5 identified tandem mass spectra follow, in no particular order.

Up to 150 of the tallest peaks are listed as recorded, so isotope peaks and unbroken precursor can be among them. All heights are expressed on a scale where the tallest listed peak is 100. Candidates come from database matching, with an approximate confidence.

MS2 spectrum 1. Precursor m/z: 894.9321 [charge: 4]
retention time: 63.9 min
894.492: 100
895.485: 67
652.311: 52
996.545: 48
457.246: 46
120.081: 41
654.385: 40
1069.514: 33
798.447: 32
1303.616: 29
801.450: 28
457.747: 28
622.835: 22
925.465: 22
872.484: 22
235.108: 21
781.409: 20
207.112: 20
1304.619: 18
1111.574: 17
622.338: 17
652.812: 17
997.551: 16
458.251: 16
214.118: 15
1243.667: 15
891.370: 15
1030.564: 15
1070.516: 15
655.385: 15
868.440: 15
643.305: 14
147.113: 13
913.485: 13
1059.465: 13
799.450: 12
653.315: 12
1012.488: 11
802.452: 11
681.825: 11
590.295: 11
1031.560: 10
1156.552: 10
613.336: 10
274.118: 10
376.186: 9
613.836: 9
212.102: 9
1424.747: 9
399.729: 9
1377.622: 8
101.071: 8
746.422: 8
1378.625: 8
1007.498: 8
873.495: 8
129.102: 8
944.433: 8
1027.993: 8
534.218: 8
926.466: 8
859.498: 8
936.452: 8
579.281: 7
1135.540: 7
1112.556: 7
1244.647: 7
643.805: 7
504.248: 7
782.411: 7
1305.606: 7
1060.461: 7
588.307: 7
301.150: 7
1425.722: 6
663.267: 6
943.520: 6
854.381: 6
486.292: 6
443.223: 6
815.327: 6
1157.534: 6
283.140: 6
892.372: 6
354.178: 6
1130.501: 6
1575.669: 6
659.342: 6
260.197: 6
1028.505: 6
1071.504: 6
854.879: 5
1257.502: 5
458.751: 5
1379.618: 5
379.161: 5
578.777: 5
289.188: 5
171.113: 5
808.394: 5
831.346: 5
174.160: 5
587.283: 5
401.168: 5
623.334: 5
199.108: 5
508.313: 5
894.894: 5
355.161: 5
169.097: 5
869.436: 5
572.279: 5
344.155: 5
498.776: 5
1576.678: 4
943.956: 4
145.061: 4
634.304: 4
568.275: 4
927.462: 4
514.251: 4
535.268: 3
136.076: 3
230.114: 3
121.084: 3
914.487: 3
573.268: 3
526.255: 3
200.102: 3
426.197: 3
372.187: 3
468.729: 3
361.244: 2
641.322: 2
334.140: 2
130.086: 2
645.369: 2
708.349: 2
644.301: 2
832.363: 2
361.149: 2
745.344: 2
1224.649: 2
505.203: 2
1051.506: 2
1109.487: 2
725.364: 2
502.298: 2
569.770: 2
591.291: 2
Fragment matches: 147.11 y1 | 289.19 y3 | 502.30 y5 | 798.45 y8 | 399.73 y8++ | 996.55 y10 | 498.78 y10++ | 1111.57 y11 | 1224.65 y12 | 943.96 y18++ | 1027.99 y20++ | 212.10 b2 | 283.14 b3 | 579.28 b6 | 808.39 b8 | 936.45 b9 | 1007.50 b10 | 1135.54 b11 | 129.10 y1-H2O | 130.09 y1-NH3 | 613.34 y6-NH3 | 1305.61 b13-H2O | 200.10 GAA internal | 230.11 TGA internal | 301.15 QAT internal | 534.22 PSFSD internal | 587.28 PAPSFS internal | 101.07 Imm-Q | 120.08 Imm-F | 121.08 Imm-F iso1 | 799.45 y8 iso1 | 997.55 y10 iso1
ID: NPAPQATQQAQSTGAAPAPSFSDELDPTPAQNVAAK
Match confidence: highly likely, 90%
PTMs: none; Elemental formula: C152H238N44O56; Bond coverage: 16 of 35

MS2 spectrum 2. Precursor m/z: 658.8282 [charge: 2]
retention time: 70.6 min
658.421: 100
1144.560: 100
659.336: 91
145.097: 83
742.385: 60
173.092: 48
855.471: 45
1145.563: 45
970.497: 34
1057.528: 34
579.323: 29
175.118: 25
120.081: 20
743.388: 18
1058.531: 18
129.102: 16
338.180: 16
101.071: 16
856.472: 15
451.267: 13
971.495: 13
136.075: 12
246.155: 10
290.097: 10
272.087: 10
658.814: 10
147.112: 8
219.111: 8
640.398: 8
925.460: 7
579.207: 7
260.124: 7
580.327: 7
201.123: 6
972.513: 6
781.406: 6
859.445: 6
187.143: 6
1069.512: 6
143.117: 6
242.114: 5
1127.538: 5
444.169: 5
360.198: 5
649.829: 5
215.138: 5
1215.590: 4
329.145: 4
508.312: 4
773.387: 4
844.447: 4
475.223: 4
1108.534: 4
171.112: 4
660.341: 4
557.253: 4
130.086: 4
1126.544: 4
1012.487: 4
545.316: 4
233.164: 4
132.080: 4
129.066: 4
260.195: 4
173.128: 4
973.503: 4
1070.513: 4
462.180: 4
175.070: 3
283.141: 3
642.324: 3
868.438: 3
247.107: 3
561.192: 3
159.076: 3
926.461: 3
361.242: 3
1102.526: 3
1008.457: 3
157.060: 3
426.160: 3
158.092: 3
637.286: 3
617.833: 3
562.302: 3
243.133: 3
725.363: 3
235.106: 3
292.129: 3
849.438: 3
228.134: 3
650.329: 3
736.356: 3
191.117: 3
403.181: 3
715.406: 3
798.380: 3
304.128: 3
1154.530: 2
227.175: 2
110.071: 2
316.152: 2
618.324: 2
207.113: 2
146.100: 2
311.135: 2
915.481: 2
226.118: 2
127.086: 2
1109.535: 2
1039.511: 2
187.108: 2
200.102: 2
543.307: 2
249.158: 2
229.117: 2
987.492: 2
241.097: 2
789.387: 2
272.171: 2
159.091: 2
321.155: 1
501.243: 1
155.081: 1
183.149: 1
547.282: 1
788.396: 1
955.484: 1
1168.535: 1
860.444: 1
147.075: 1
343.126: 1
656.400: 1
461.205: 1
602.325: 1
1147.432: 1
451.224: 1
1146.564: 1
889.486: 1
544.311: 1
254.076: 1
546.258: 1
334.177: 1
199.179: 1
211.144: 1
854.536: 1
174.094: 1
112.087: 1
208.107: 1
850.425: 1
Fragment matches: 175.12 y1 | 338.18 y2 | 451.27 y3 | 579.32 y4 | 742.39 y5 | 855.47 y6 | 970.50 y7 | 1057.53 y8 | 1144.56 y9 | 1215.59 y10 | 173.09 b2 | 260.12 b3 | 462.18 b5 | 158.09 y1-NH3 | 321.16 y2-NH3 | 562.30 y4-NH3 | 725.36 y5-NH3 | 1039.51 y8-H2O | 1126.54 y9-H2O | 1127.54 y9-NH3 | 155.08 b2-H2O | 242.11 b3-H2O | 329.15 b4-H2O | 444.17 b5-H2O | 557.25 b6-H2O | 145.10 a2 | 147.08 SS-CO internal | 157.06 SS-H2O internal | 159.08 AS internal | 175.07 SS internal | 201.12 DL-CO internal | 229.12 DL internal | 272.09 SSD-H2O internal | 290.10 SSD internal | 292.13 YQ internal | 316.15 SDL internal | 403.18 SSDL internal | 101.07 Imm-Q | 112.09 Imm-R-NH3 | 136.08 Imm-Y | 146.10 a2 iso1 | 174.09 b2 iso1 | 580.33 y4 iso1 | 743.39 y5 iso1 | 856.47 y6 iso1 | 971.50 y7 iso1 | 1058.53 y8 iso1 | 1145.56 y9 iso1 | 1146.56 y9 iso2
ID: TASSDLYQLYR
Match confidence: almost certain, 99%
PTMs: none; Elemental formula: C58H89N15O20; Bond coverage: 10 of 10

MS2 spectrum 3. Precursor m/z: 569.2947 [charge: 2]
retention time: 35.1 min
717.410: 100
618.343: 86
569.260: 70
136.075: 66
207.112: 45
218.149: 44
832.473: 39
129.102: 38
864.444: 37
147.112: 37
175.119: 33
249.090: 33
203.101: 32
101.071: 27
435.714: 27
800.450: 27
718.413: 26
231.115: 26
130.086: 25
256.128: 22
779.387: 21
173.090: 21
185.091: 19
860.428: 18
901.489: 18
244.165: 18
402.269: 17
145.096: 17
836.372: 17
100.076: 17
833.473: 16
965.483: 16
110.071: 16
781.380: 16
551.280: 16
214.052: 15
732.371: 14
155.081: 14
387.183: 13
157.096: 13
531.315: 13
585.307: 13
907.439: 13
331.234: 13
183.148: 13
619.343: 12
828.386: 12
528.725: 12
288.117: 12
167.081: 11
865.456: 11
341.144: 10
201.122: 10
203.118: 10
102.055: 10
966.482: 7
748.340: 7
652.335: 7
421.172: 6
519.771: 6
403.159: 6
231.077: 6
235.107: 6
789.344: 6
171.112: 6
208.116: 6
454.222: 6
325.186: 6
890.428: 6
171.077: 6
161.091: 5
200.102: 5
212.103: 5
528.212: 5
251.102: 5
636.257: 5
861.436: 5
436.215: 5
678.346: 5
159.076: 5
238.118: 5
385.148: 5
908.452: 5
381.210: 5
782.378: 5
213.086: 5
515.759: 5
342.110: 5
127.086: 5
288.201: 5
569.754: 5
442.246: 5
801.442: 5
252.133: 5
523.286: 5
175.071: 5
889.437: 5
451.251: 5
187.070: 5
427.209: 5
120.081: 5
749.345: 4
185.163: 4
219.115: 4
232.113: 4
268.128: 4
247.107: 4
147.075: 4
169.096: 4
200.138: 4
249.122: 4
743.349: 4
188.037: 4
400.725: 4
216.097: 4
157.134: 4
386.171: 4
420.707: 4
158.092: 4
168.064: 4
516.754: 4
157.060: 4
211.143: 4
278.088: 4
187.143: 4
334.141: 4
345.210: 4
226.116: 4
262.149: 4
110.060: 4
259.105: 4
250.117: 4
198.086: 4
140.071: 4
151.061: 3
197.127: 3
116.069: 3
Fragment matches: 147.11 y1 | 218.15 y2 | 331.23 y3 | 402.27 y4 | 531.32 y5 | 618.34 y6 | 717.41 y7 | 864.44 y8 | 965.48 y9 | 173.09 b2 | 421.17 b4 | 129.10 y1-H2O | 130.09 y1-NH3 | 200.14 y2-H2O | 201.12 y2-NH3 | 800.45 y8-CH4SO | 901.49 y9-CH4SO | 155.08 b2-H2O | 256.13 b3-H2O | 403.16 b4-H2O | 743.35 b8-CH4SO | 789.34 b8-H2O | 145.10 a2 | 288.12 SEA internal | 334.14 M(+15.99)VS internal | 387.18 VSEA internal | 102.06 Imm-E | 619.34 y6 iso1 | 718.41 y7 iso1 | 966.48 y9 iso1
ID: ATTM(+15.99)VSEAIAK
Match confidence: almost certain, 99%
PTMs: oxidation on M4; Elemental formula: C47H84N12O18S; Bond coverage: 9 of 10

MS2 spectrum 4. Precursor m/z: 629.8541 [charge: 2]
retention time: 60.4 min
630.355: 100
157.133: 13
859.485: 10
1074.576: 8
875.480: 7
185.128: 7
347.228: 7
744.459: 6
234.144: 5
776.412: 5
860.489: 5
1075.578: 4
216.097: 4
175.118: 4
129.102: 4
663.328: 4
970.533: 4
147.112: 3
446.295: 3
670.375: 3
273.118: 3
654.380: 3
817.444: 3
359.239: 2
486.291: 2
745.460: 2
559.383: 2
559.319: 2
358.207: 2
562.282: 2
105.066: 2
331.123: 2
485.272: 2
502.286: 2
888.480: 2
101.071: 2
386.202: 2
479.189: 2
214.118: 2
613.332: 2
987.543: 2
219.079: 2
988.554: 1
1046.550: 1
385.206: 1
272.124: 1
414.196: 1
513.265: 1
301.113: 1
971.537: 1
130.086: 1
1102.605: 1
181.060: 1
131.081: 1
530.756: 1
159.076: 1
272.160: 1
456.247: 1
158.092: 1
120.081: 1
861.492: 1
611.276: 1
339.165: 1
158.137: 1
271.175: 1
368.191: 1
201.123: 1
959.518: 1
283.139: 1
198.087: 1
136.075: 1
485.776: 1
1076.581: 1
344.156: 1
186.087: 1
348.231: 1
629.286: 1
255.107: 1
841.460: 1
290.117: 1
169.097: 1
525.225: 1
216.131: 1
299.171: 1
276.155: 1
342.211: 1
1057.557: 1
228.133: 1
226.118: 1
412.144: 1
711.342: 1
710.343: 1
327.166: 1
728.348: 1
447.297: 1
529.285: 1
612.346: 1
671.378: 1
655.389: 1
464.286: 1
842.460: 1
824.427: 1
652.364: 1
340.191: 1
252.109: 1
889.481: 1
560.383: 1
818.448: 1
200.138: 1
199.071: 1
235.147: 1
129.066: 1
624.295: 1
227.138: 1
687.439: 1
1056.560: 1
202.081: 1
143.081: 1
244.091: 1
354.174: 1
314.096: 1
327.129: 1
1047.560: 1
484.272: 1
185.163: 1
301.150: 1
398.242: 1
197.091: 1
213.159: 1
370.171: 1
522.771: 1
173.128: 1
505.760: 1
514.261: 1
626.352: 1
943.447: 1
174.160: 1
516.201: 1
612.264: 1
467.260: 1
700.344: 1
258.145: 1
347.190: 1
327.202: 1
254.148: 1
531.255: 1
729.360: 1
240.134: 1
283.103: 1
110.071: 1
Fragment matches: 147.11 y1 | 234.14 y2 | 347.23 y3 | 446.30 y4 | 559.38 y5 | 687.44 y6 | 744.46 y7 | 859.49 y8 | 987.54 y9 | 1074.58 y10 | 185.13 b2 | 272.16 b3 | 129.10 y1-H2O | 130.09 y1-NH3 | 216.13 y2-H2O | 485.27 y9-H2O++ | 1056.56 y10-H2O | 1057.56 y10-NH3 | 254.15 b3-H2O | 157.13 a2 | 158.09 GQ-CO internal | 173.13 LS-CO internal | 185.16 LV-CO internal | 186.09 GQ internal | 198.09 SQ-H2O internal | 201.12 LS internal | 213.16 LV internal | 216.10 SQ internal | 244.09 QD internal | 299.17 GQL internal | 301.11 QDG internal | 331.12 SQD internal | 414.20 DGQL internal | 101.07 Imm-Q | 158.14 a2 iso1 | 235.15 y2 iso1 | 348.23 y3 iso1 | 447.30 y4 iso1 | 485.78 y9-H2O++ iso1 | 560.38 y5 iso1 | 745.46 y7 iso1 | 860.49 y8 iso1 | 861.49 y8 iso2 | 988.55 y9 iso1 | 1075.58 y10 iso1 | 1076.58 y10 iso2
ID: ALSQDGQLVLSK
Match confidence: almost certain, 99%
PTMs: none; Elemental formula: C54H95N15O19; Bond coverage: 10 of 11

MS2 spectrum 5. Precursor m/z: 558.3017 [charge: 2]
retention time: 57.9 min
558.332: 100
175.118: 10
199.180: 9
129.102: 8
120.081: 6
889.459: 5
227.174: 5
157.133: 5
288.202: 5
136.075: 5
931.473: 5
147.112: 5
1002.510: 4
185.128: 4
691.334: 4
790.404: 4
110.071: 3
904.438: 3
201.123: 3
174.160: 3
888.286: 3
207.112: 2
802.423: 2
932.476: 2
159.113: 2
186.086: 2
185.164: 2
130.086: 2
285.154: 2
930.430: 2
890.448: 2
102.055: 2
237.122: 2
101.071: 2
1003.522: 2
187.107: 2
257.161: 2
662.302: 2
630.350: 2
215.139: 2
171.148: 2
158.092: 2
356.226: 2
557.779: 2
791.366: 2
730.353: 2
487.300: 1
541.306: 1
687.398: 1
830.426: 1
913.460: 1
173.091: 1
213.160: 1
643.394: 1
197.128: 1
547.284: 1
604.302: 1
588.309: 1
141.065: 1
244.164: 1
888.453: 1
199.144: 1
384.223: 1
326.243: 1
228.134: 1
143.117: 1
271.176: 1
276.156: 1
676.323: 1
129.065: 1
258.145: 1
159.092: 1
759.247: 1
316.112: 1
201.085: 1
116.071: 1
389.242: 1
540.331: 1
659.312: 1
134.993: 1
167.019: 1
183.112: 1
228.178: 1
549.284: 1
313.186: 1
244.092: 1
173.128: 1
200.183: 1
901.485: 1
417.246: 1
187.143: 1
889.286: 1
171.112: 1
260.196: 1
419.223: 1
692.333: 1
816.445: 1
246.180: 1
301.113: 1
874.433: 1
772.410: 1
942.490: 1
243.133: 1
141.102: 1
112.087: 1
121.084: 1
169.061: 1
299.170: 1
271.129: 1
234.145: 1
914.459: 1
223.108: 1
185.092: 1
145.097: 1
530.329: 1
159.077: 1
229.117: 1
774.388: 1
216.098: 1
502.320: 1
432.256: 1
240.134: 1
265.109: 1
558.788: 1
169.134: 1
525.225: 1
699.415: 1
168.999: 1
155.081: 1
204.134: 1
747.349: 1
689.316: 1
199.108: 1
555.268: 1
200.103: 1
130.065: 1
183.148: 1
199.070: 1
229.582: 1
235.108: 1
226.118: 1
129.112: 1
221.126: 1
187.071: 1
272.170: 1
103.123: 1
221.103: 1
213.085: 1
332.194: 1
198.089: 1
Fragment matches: 147.11 y1 | 276.16 y2 | 389.24 y3 | 502.32 y4 | 687.40 y6 | 802.42 y7 | 931.47 y8 | 1002.51 y9 | 185.13 b2 | 129.10 y1-H2O | 130.09 y1-NH3 | 258.15 y2-H2O | 913.46 y8-H2O | 157.13 a2 | 102.06 Imm-E | 914.46 y8-H2O iso1 | 932.48 y8 iso1 | 1003.52 y9 iso1
ID: IAEDANLLEK
Match confidence: almost certain, 99%
PTMs: none; Elemental formula: C48H82N12O18; Bond coverage: 8 of 9

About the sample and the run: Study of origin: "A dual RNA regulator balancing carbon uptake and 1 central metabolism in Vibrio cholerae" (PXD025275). Taxon: Vibrio cholerae O1 biovar El Tor str. N16961. Co-immunoprecipitation proteomics to identify proteins binding the small protein VcdP in Vibrio cholerae. Wild-type cells carrying an empty vector control or a SPA-tagged VcdP over-expression plasmid were pulled down with anti-FLAG antibody, in three replicates each. Sample conditions: material: cell lysate immunoprecipitate; genotype: wild type with empty vector control; treatment: anti-FLAG pull-down; medium: LB; time: mid-log phase. Peptides were produced with trypsin as the protease. The instrument was Q Exactive Plus, and the fragmentation method was HCD.